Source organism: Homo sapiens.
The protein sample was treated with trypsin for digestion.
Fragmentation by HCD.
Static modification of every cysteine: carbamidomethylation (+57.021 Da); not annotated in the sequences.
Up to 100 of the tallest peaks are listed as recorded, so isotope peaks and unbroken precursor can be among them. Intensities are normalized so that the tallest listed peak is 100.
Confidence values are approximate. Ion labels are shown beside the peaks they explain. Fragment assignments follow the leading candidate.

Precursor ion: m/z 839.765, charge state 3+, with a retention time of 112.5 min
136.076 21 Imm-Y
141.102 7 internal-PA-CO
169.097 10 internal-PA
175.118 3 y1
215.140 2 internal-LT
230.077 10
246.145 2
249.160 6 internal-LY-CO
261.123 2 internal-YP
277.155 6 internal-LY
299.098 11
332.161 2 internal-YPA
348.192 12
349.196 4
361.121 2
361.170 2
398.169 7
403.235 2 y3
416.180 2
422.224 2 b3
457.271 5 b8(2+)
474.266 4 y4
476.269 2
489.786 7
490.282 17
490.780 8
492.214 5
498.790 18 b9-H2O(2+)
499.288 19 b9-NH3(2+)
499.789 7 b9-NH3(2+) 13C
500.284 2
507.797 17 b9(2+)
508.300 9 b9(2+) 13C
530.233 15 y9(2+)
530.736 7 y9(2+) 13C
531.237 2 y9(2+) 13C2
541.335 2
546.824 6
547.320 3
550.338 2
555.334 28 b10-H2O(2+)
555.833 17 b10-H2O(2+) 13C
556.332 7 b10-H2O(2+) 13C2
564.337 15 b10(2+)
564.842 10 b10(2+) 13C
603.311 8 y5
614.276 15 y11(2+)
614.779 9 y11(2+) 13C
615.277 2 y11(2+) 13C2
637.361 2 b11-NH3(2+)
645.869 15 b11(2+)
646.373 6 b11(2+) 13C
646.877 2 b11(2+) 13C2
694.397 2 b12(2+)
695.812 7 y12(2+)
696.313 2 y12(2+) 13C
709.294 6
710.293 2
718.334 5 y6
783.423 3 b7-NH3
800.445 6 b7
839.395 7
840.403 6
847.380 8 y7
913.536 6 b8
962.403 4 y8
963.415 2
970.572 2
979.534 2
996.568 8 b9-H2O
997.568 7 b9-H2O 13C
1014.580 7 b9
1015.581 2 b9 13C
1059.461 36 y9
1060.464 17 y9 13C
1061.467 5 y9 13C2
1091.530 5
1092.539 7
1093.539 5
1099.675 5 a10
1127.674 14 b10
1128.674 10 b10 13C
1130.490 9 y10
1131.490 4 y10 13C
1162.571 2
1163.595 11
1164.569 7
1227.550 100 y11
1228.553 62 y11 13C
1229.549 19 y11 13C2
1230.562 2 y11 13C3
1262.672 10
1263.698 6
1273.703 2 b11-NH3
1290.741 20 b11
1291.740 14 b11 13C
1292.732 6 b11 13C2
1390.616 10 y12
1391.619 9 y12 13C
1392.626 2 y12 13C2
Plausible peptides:
- QHRPPALLTLYPAPDEDEAVER (99%)
Modifications: none; Formula: C111H173N31O36; Theoretical neutral mass: 2516.2660 Da; Matched intensity: 79%; Protein match: Dedicator of cytokinesis protein 6 (DOCK6, Q96HP0); Position in protein: 225-246; Order not fixed by the main ion series: Q1-R3, P4-L7, V20-E21